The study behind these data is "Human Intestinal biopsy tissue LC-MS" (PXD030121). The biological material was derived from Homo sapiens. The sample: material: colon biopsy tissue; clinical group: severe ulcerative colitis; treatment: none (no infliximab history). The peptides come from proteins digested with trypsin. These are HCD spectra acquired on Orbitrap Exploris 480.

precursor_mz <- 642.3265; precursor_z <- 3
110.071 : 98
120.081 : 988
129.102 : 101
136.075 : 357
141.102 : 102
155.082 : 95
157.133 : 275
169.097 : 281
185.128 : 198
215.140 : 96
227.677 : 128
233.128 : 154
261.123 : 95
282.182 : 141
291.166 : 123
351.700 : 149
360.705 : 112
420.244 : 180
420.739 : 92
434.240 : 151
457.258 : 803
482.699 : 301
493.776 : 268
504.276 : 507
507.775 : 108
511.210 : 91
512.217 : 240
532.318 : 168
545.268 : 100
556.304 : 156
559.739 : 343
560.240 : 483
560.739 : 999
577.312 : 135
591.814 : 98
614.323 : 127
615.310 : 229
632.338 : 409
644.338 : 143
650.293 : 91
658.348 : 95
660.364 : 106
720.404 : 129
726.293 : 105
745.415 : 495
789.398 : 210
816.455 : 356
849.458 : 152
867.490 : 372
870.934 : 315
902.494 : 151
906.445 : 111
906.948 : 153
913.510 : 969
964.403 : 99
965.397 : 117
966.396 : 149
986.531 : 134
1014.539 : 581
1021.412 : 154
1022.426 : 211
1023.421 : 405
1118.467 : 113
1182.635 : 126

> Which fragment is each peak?
ion	m/z
y3	291.17
y5	532.32
y6	660.36
y7	789.40
y8	902.49
y11^2+	658.35
y14^2+	870.93
y15^2+	906.45
b2	185.13
y1-H2O	129.10
a2	157.13
imm H	110.07
imm F	120.08
imm Y	136.08
y15^2+ isotope	906.95

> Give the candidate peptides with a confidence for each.
1) LAFYDHYLIEQIQSGK (0.99)

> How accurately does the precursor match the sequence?
Computed m/z 642.3316, giving -8.0 ppm error.